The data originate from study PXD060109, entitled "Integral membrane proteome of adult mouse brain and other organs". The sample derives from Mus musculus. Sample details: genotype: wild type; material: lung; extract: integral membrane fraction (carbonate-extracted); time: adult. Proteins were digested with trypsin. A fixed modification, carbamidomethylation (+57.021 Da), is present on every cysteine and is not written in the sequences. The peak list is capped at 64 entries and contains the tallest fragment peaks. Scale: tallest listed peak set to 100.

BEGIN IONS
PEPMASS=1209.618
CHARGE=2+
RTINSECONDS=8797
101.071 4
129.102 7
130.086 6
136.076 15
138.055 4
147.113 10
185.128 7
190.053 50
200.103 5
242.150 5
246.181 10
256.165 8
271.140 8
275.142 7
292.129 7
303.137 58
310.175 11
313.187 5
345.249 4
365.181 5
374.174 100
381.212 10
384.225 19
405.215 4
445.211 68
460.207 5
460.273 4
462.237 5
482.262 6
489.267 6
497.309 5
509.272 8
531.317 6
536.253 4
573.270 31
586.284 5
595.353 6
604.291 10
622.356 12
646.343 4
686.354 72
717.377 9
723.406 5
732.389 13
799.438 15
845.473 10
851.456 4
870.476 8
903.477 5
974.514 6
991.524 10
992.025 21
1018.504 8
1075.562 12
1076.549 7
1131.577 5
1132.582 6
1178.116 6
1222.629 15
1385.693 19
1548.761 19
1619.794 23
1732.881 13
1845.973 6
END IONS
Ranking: {"[Acetyl]-M[Oxidation]IAAQLLAYYFTELKDDQVK": "high, 99%"}
Modified residues: acetylation on the N-terminus and oxidation on M1
Elemental formula: C111H172N24O34S
Explained intensity: 82%
Observed mass: 2417.221 Da
Assigned peaks:
101.071 Imm-Q
129.102 y1-18
130.086 y1-17
136.076 Imm-Y
147.113 y1
185.128 int(IA)
190.053 b1
200.103 int(AQ)
242.150 int(QL)
246.181 y2
256.165 int(IAA)
271.140 int(AAQ)
275.142 a2
303.137 b2
310.175 b3-64
313.187 int(AQL)
374.174 b3
381.212 b4-64
384.225 int(IAAQ)
445.211 b4
489.267 y4
509.272 b5-64
573.270 b5
586.284 y5-18
604.291 y5
622.356 b6-64
686.354 b6
732.389 y6
799.438 b7
845.473 y7
870.476 b8
974.514 y8
1075.562 y9
1222.629 y10
1385.693 y11
1548.761 y12
1619.794 y13
1732.881 y14
1845.973 y15